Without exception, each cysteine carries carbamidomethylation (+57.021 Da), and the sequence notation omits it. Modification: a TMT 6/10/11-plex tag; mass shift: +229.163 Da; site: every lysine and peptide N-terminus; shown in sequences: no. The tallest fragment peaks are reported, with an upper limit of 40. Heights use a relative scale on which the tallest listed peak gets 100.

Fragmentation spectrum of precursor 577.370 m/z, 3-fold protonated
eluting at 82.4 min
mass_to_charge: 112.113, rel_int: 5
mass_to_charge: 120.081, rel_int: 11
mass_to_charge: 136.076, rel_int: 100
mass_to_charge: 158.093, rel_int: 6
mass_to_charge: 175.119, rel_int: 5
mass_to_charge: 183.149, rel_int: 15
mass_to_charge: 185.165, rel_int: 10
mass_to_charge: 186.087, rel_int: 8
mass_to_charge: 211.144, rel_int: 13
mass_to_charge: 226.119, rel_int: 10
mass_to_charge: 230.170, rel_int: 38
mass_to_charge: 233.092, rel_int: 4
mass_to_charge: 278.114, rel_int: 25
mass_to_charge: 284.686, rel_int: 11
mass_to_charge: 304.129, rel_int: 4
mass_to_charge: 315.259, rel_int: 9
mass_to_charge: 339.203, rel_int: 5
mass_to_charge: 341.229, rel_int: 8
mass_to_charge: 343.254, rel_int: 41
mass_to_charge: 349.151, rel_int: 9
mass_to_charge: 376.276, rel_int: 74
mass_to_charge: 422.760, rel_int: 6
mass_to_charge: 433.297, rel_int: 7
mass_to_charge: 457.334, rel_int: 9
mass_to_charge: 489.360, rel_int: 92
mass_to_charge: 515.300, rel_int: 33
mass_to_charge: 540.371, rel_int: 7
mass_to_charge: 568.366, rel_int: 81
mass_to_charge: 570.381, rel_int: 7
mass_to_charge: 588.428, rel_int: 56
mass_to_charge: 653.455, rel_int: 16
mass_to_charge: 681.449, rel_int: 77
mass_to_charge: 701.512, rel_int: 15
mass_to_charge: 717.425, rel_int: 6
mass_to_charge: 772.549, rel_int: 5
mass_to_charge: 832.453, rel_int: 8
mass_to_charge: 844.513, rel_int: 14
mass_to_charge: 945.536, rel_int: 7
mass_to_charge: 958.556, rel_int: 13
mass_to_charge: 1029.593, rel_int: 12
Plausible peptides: {"LPQIYNALVIK": 0.99}
Modified residues: only the fixed ones
Molecular formula: C77[13C]8H142N16[15N]2O19
Intensity explained: 81%
Backbone bonds with an ion: 9 of 10
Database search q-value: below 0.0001
Protein's organism: Synechococcus elongatus
Precursor neutral mass: 1729.088 Da
Order not shown by the fragments: P2-Q3
Annotation:
mass_to_charge: 112.113, rel_int: 5, ion: ?
mass_to_charge: 120.081, rel_int: 11, ion: ?
mass_to_charge: 136.076, rel_int: 100, ion: imm Y
mass_to_charge: 158.093, rel_int: 6, ion: int. NA-CO
mass_to_charge: 175.119, rel_int: 5, ion: ?
mass_to_charge: 183.149, rel_int: 15, ion: ?
mass_to_charge: 185.165, rel_int: 10, ion: ?
mass_to_charge: 186.087, rel_int: 8, ion: int. NA
mass_to_charge: 211.144, rel_int: 13, ion: ?
mass_to_charge: 226.119, rel_int: 10, ion: int. PQ
mass_to_charge: 230.170, rel_int: 38, ion: whole tag
mass_to_charge: 233.092, rel_int: 4, ion: ?
mass_to_charge: 278.114, rel_int: 25, ion: int. YN
mass_to_charge: 284.686, rel_int: 11, ion: ?
mass_to_charge: 304.129, rel_int: 4, ion: ?
mass_to_charge: 315.259, rel_int: 9, ion: a1
mass_to_charge: 339.203, rel_int: 5, ion: int. PQI
mass_to_charge: 341.229, rel_int: 8, ion: ?
mass_to_charge: 343.254, rel_int: 41, ion: b1
mass_to_charge: 349.151, rel_int: 9, ion: int. YNA
mass_to_charge: 376.276, rel_int: 74, ion: y1
mass_to_charge: 422.760, rel_int: 6, ion: ?
mass_to_charge: 433.297, rel_int: 7, ion: ?
mass_to_charge: 457.334, rel_int: 9, ion: ?
mass_to_charge: 489.360, rel_int: 92, ion: y2
mass_to_charge: 515.300, rel_int: 33, ion: ?
mass_to_charge: 540.371, rel_int: 7, ion: a3
mass_to_charge: 568.366, rel_int: 81, ion: b3
mass_to_charge: 570.381, rel_int: 7, ion: ?
mass_to_charge: 588.428, rel_int: 56, ion: y3
mass_to_charge: 653.455, rel_int: 16, ion: a4
mass_to_charge: 681.449, rel_int: 77, ion: b4
mass_to_charge: 701.512, rel_int: 15, ion: y4
mass_to_charge: 717.425, rel_int: 6, ion: ?
mass_to_charge: 772.549, rel_int: 5, ion: y5
mass_to_charge: 832.453, rel_int: 8, ion: ?
mass_to_charge: 844.513, rel_int: 14, ion: b5
mass_to_charge: 945.536, rel_int: 7, ion: ?
mass_to_charge: 958.556, rel_int: 13, ion: b6
mass_to_charge: 1029.593, rel_int: 12, ion: b7

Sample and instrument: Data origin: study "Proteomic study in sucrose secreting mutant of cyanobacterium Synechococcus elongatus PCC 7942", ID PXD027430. Organism: Synechococcus elongatus PCC 7942 = FACHB-805. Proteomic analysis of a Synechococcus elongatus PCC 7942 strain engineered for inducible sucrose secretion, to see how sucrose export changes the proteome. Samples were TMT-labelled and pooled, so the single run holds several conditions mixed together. The sample: strain: PCC 7942. Digestion was done with trypsin. The instrument used was Q Exactive HF.